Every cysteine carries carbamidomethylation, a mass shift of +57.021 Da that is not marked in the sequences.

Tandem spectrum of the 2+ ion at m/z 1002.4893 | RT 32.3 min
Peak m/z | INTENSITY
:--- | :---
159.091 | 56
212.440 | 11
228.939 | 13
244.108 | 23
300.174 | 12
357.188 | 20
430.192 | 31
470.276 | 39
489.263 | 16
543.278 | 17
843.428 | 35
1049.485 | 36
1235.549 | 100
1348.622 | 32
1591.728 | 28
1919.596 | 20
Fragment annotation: immonium W 159.091 | int. WG 244.108 | int. LW 300.174 | b4+ 470.276 | y4+ 489.263 | y5-NH3+ 543.278 | y10+ 1049.485 | y12+ 1235.549 | y13+ 1348.622 | y15+ 1591.728
Sequence: ILWGWIGESDSEAADVQK [high]
Calculated mass: 2002.9636 Da
Intensity explained: 73%
Order not fixed by the main ion series: I1-W3, G7-E8, S9-A14, D15-K18

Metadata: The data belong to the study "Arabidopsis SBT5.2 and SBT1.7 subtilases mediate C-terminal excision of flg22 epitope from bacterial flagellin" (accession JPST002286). Sample details: organism: Arabidopsis thaliana; strain: Columbia; material: native 2D gel piece of submerged culture medium; genotype: wild type; medium: B5 liquid medium with 1% sucrose; extract: in-gel Lys-C/trypsin digest. The digestion used trypsin. The fragmentation method was HCD, and the measurements were made on Q Exactive.